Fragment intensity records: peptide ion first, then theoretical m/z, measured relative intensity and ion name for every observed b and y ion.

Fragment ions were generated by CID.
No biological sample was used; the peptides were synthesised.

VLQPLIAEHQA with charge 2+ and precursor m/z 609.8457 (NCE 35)
213.160 9 b2
218.114 1 y2
278.130 1 y5^2+
341.218 25 b3
355.172 8 y3
391.214 1 y7^2+
438.271 1 b4
484.215 6 y4
501.293 1 b9^2+
503.769 35 y9^2+
551.355 5 b5
555.252 35 y5
560.311 3 y10^2+
565.322 22 b10^2+
664.439 20 b6
668.336 6 y6
735.476 4 b7
781.420 2 y7
864.519 7 b8
878.473 100 y8
1001.578 2 b9
1006.532 8 y9
1119.616 1 y10
1129.636 1 b10

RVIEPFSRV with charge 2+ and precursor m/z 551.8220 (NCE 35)
256.177 3 b2
274.187 1 y2
298.182 1 b5^2+
303.174 1 y5^2+
361.219 2 y3
369.261 10 b3
371.716 1 b6^2+
415.232 2 b7^2+
424.237 1 y7^2+
493.283 33 b8^2+
498.303 100 b4
508.288 1 y4
595.356 4 b5
605.341 88 y5
734.383 6 y6
742.425 24 b6
829.457 14 b7
847.467 25 y7
946.536 19 y8
985.558 1 b8

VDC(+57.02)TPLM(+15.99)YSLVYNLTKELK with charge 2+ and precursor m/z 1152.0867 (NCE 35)
375.133 3 b3
389.239 3 y3
476.181 2 b4
517.334 9 y4
554.324 2 y9^2+
573.234 3 b5
618.382 12 y5
654.382 2 y11^2+
731.466 9 y6
735.914 8 y12^2+
809.431 7 y13^2+
833.353 8 b7
845.509 21 y7
865.974 7 y14^2+
914.500 100 y15^2+
965.024 21 y16^2+
996.417 4 b8
1008.572 87 y8
1022.492 23 b17^2+
1045.039 100 y17^2+
1079.034 11 b18^2+
1102.552 31 y18^2+
1107.641 86 y9
1196.533 13 b10
1220.725 38 y10
1295.601 7 b11
1307.757 55 y11
1458.664 7 b12
1470.820 62 y12
1572.707 3 b13
1617.856 16 y13
1685.791 11 b14
1730.940 4 y14
1786.839 3 b15
1827.992 47 y15
1914.934 2 b16
1929.040 4 y16

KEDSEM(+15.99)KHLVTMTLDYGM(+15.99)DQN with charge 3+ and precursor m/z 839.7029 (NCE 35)
258.145 1 b2
261.119 2 y2
295.127 1 b5^2+
373.172 6 b3
376.146 4 y3
460.204 2 b4
501.221 3 b8^2+
523.182 2 y4
557.763 9 b9^2+
580.203 7 y5
589.246 7 b5
607.298 31 b10^2+
657.822 8 b11^2+
723.342 27 b12^2+
736.282 4 b6
743.266 18 y6
773.866 41 b13^2+
830.408 100 b14^2+
858.293 6 y7
864.377 5 b7
887.921 69 b15^2+
891.413 1 y15^2+
964.931 5 y16^2+
969.453 42 b16^2+
971.378 12 y8
997.964 10 b17^2+
1001.436 4 b8
1029.453 3 y17^2+
1071.481 32 b18^2+
1072.425 23 y9
1072.969 23 y18^2+
1128.995 46 b19^2+
1130.482 10 y19^2+
1193.024 26 b20^2+
1195.003 11 y20^2+
1203.466 4 y10
1213.588 1 b10
1304.513 8 y11
1314.636 1 b11
1403.582 3 y12
1516.666 1 y13
1546.724 1 b13

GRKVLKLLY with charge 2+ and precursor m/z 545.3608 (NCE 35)
182.081 7 y1
214.130 1 b2
221.150 1 b4^2+
295.165 7 y2
325.218 1 y5^2+
341.740 8 b6^2+
374.752 1 y6^2+
398.282 16 b7^2+
408.249 1 y3
438.799 1 y7^2+
441.293 17 b4
454.824 100 b8^2+
516.850 5 y8^2+
536.344 32 y4
554.377 5 b5
649.428 3 y5
682.472 14 b6
748.497 1 y6
795.556 12 b7
876.592 1 y7
908.640 6 b8

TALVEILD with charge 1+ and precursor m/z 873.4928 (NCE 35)
247.129 1 y2
286.176 2 b3
360.213 1 y3
385.245 5 b4
489.255 6 y4
514.287 27 b5
588.324 3 y5
627.371 100 b6
701.408 4 y6
740.455 99 b7
772.445 1 y7

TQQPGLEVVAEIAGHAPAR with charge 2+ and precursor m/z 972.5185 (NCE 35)
343.209 8 y3
358.172 4 b3
414.246 10 y4
461.249 1 y9^2+
546.301 1 y11^2+
551.305 7 y5
608.326 27 y6
625.330 2 b6
660.357 2 y13^2+
679.363 23 y7
745.410 1 y15^2+
754.373 7 b7
765.899 1 b15^2+
792.448 16 y8
793.936 100 y16^2+
801.418 1 b16^2+
849.944 14 b17^2+
853.441 7 b8
857.965 16 y17^2+
921.490 19 y9
952.510 10 b9
992.527 32 y10
1023.547 4 b10
1091.596 31 y11
1152.589 7 b11
1190.664 22 y12
1265.674 5 b12
1319.707 20 y13
1336.711 8 b13
1393.732 2 b14
1432.791 2 y14
1489.812 3 y15
1530.791 13 b15
1586.865 45 y16
1601.828 14 b16
1698.881 1 b17
1714.923 2 y17
1769.918 2 b18

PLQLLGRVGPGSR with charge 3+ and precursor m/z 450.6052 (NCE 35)
131.579 1 y2^2+
175.119 1 y1
208.616 1 y4^2+
211.144 8 b2
237.127 1 y5^2+
262.151 1 y2
286.661 1 y6^2+
319.172 1 y3
339.203 11 b3
364.712 2 y7^2+
389.750 2 b7^2+
393.222 19 y8^2+
416.225 4 y4
439.285 4 b8^2+
467.795 3 b9^2+
473.247 4 y5
506.307 27 y10^2+
516.322 1 b10^2+
544.832 1 b11^2+
565.371 4 b5
570.336 100 y11^2+
572.315 3 y6
588.348 1 b12^2+
622.392 1 b6
626.878 24 y12^2+
728.416 1 y7
778.493 1 b7
877.562 1 b8
898.522 1 y9
934.583 1 b9

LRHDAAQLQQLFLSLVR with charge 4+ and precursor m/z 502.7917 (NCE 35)
174.764 1 b4^3+
175.119 1 y1
194.139 1 y3^2+
198.443 1 b5^3+
204.129 1 b3^2+
222.122 1 b6^3+
237.655 1 y4^2+
264.809 1 b7^3+
270.192 1 b2
274.187 4 y2
294.197 4 y5^2+
297.161 1 b5^2+
302.503 1 b8^3+
332.680 1 b6^2+
345.189 5 b9^3+
367.732 6 y6^2+
387.271 12 y3
387.876 12 b10^3+
396.709 1 b7^2+
424.274 3 y7^2+
425.570 33 b11^3+
453.251 100 b8^2+
474.303 47 y4
474.593 47 b12^3+
488.303 6 y8^2+
517.281 7 b9^2+
522.278 1 b4
541.298 10 b14^3+
552.332 1 y9^2+
578.993 2 b15^3+
580.325 1 y15^3+
581.310 42 b10^2+
587.388 26 y5
593.315 1 b5
608.874 1 y10^2+
612.016 2 b16^3+
637.852 52 b11^2+
664.353 1 b6
708.422 1 y12^2+
711.386 35 b12^2+
734.456 19 y6
743.941 1 y13^2+
767.928 3 b13^2+
792.411 1 b7
801.454 1 y14^2+
811.444 1 b14^2+
847.540 2 y7
867.986 1 b15^2+
869.984 1 y15^2+
917.520 1 b16^2+
975.599 1 y8
1033.554 1 b9

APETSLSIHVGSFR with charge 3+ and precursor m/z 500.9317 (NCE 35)
169.097 10 b2
175.119 1 y1
205.113 1 y3^2+
233.624 1 y4^2+
283.158 1 y5^2+
298.140 8 b3
322.187 1 y2
351.688 22 y6^2+
399.187 7 b4
408.230 8 y7^2+
409.219 4 y3
451.746 43 y8^2+
466.241 36 y4
468.743 34 b9^2+
486.219 11 b5
508.288 15 y9^2+
518.277 12 b10^2+
546.788 2 b11^2+
551.804 53 y10^2+
565.309 29 y5
590.304 1 b12^2+
599.304 4 b6
602.328 100 y11^2+
663.838 1 b13^2+
666.849 84 y12^2+
686.336 1 b7
702.368 14 y6
715.375 25 y13^2+
799.420 4 b8
815.452 2 y7
902.484 5 y8
936.479 1 b9
1015.568 1 y9
1035.547 1 b10
1102.600 1 y10
1203.648 1 y11

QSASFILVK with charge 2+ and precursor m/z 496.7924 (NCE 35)
147.113 15 y1
216.098 9 b2
246.181 33 y2
287.135 4 b3
310.213 1 y5^2+
353.729 2 y6^2+
359.265 87 y3
374.167 2 b4
389.247 22 y7^2+
432.763 2 y8^2+
472.349 100 y4
521.235 1 b5
619.418 89 y5
634.320 2 b6
706.450 47 y6
747.404 2 b7
777.487 29 y7
846.472 4 b8
864.519 4 y8

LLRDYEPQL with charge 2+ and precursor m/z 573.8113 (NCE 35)
227.175 2 b2
260.160 2 y2
331.187 1 b5^2+
357.213 56 y3
383.277 1 b3
395.708 1 b6^2+
444.235 4 b7^2+
460.727 1 y7^2+
486.256 2 y4
498.303 1 b4
508.264 100 b8^2+
517.269 1 y8^2+
649.319 1 y5
661.367 5 b5
764.346 1 y6
790.409 84 b6
887.462 3 b7
920.447 3 y7
1015.521 4 b8
1033.531 1 y8

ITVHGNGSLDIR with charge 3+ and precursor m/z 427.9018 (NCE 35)
175.119 2 y1
202.119 1 y3^2+
215.139 11 b2
226.137 1 b4^2+
254.648 1 b5^2+
258.661 6 y4^2+
288.203 61 y2
302.177 3 y5^2+
311.669 3 b6^2+
314.207 3 b3
330.687 2 y6^2+
340.180 2 b7^2+
383.696 7 b8^2+
403.230 33 y3
416.220 100 y8^2+
440.238 2 b9^2+
451.266 3 b4
484.749 5 y9^2+
497.751 50 b10^2+
508.288 2 b5
516.314 24 y4
534.283 34 y10^2+
554.293 1 b11^2+
584.807 34 y11^2+
603.346 3 y5
622.331 2 b6
660.367 2 y6
679.352 2 b7
766.384 10 b8
774.410 1 y7
831.432 1 y8
879.468 1 b9
968.491 1 y9
994.495 1 b10

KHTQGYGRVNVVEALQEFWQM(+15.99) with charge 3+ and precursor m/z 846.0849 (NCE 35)
266.161 1 b2
294.112 5 y2
358.180 1 b6^2+
367.209 1 b3
480.191 10 y3
495.267 1 b4
514.275 1 b9^2+
552.289 1 b5
571.297 1 b10^2+
620.831 4 b11^2+
627.260 7 y4
670.365 17 b12^2+
715.352 2 b6
734.886 17 b13^2+
756.302 7 y5
770.405 15 b14^2+
772.374 2 b7
826.947 31 b15^2+
882.941 3 y14^2+
884.361 6 y6
890.976 31 b16^2+
928.475 1 b8
955.498 44 b17^2+
992.983 1 y16^2+
997.445 4 y7
1021.494 6 y17^2+
1027.543 1 b9
1029.032 94 b18^2+
1068.482 5 y8
1085.523 1 y18^2+
1122.071 100 b19^2+
1136.047 2 y19^2+
1141.586 1 b10
1186.101 66 b20^2+
1197.525 4 y9
1204.576 1 y20^2+
1240.655 1 b11
1296.593 2 y10
1339.723 1 b12
1395.661 1 y11
1468.766 1 b13
1509.704 1 y12
1539.803 1 b14
1608.773 1 y13
1652.887 1 b15
1764.874 1 y14
1780.945 1 b16
1909.988 1 b17
1984.959 1 y16